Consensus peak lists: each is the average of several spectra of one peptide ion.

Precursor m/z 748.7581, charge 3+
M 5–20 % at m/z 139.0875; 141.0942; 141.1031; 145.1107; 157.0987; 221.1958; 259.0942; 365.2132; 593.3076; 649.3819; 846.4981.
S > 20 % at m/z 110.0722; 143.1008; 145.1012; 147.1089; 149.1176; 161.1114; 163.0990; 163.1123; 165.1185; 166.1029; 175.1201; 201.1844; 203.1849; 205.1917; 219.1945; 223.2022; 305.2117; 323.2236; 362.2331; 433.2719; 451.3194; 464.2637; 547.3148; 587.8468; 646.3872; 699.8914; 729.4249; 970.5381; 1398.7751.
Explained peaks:
175.1201 y1
464.2637 y4
593.3076 y5
1398.7751 y9
699.8914 y9++
362.2331 b1
433.2719 b2
547.3148 b3
646.3872 b4
846.4981 b6
729.4249 b5-H2O
305.2117 intact tag
What it could be:
1. (itraq8)-GANVTVPFK(itraq8)EEAFAR, probability 99%
Elemental formula: C88[13C]14H162N26[15N]2O28 | Bonds covered: 8 of 14 | Source protein: Shikimate dehydrogenase (NADP(+)) (aroE, P15770) | Protein positions: 57-71 | Species: Escherichia coli | Stretches of unproven order: T5-V6, P7-E10, A12-A14

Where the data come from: Origin (species): Escherichia coli. The method of fragmentation was HCD.